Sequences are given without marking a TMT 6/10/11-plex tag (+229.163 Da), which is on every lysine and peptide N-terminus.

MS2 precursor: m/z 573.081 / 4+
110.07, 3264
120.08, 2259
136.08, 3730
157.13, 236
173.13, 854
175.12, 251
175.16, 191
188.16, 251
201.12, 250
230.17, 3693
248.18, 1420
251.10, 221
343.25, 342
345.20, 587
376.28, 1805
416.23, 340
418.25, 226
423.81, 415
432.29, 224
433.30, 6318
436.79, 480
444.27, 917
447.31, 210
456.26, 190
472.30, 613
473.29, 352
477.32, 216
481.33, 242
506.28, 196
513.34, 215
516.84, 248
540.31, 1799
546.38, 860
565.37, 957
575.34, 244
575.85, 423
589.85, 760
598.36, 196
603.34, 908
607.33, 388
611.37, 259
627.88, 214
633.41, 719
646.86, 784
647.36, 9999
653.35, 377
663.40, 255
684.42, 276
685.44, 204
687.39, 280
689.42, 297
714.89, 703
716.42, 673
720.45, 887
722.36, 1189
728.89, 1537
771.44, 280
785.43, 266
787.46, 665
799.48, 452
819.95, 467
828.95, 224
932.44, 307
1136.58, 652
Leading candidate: DVYDKVDYLSSLGK (99%)
Modified residues: only the fixed ones
Chemical formula: C96[13C]12H172N19[15N]3O31
Share of listed intensity explained: 64%
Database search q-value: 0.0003
From protein: Flotillin-2 (FLOT2, Q14254)
Residues: 156-169
Stretches of unproven order: none
Ions assigned:
ion	m/z
b7(2+)	647.36
y2	433.30
immonium Y	136.08
cleaved tag	230.17
y1	376.28
b5(2+)	540.31
b8(2+)	728.89
b4	722.36
b2	444.27
y5	720.45
y3	546.38
LS-CO internal	173.13
b6(2+)	589.85
y4	633.41
b1	345.20
b10-H2O(2+)	819.95
b3	607.33
DK internal	473.29
DKVD internal	687.39
b9(2+)	785.43
LS internal	201.12
b10(2+)	828.95

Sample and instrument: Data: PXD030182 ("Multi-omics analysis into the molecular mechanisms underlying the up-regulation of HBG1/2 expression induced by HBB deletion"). Organism: Homo sapiens. Sample conditions: strain: HUDEP2; material: cells; mixed conditions: wild type and HBB knockout. The digesting enzyme was trypsin. Mass spectrometer: LTQ Orbitrap. Fragmentation method: HCD.